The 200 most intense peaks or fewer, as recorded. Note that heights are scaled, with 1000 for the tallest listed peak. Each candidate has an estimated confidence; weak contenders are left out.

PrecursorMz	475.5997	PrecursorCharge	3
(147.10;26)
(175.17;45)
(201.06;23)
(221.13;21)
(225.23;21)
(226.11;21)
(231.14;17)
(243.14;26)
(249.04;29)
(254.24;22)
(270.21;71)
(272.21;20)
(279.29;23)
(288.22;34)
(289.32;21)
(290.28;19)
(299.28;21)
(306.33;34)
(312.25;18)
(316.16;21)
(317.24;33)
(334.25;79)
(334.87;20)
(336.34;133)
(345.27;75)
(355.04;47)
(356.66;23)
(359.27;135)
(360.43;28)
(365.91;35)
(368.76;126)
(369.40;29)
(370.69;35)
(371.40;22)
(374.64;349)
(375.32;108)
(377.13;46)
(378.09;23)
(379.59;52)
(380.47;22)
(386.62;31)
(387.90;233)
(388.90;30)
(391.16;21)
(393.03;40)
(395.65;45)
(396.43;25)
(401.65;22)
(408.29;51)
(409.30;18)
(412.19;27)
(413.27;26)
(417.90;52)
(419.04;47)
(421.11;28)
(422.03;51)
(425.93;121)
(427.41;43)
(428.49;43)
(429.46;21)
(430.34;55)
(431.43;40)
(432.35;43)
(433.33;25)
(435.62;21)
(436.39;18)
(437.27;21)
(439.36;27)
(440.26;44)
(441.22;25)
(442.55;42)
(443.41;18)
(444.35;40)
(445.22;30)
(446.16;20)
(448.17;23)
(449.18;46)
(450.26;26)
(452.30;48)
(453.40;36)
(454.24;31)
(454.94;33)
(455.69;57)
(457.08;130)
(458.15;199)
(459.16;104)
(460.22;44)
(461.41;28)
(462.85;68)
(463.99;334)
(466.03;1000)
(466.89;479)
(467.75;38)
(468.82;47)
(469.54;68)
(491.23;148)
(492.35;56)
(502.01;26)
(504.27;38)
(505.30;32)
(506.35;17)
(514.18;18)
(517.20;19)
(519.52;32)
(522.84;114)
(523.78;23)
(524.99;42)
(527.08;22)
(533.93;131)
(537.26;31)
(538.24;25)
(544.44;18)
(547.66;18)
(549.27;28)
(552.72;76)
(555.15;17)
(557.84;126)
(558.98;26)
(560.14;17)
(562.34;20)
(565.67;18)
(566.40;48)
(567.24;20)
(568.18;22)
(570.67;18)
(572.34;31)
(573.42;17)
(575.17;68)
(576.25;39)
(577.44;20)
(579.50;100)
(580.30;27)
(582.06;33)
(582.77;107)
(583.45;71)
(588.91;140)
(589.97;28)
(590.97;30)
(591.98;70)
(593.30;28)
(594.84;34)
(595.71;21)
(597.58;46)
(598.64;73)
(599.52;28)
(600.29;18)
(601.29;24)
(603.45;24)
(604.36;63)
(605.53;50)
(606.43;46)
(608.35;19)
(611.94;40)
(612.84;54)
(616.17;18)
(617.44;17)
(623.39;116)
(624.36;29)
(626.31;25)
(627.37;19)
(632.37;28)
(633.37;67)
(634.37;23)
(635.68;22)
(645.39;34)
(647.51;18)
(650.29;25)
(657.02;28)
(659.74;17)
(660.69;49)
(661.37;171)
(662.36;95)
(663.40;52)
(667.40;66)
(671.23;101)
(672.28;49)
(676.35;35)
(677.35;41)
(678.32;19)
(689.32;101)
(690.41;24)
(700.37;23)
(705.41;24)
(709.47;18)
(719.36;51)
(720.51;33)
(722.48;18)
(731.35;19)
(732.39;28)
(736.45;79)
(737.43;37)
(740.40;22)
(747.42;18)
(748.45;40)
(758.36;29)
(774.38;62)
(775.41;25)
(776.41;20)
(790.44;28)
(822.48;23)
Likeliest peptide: NKPLIGINTDPSR (0.99)
Modifications: none | Molecular formula: C61H105N19O20 | Share of listed intensity explained: 11% | Bond coverage: 6 of 12 | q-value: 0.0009 | Protein: NAD(+) kinase (CGI_10011101, K1QXJ1) | Residues: 151-163 | Organism: Magallana gigas | Order not shown by the fragments: N1-I5, T9-D10, P11-S12
Peak assignments:
y1: 175.17
y6-H2O++: 336.34
y3: 359.27
y3 iso1: 360.43
b7++: 368.76
b8++: 425.93
b10++: 533.93
b5: 566.40
b5 iso1: 567.24
b11++ or y11-H2O++: 582.77
b6: 623.39
b6 iso1: 624.36
y6: 689.32
y6 iso1: 690.41

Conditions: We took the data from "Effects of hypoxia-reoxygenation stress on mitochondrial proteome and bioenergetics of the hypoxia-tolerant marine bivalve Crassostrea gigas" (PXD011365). Material from Magallana gigas was analysed. Sample conditions: material: gill mitochondria; extract: phosphoprotein-enriched mitochondrial proteins. The sample was digested using trypsin. Fragment m/z values are accurate only to about 0.5.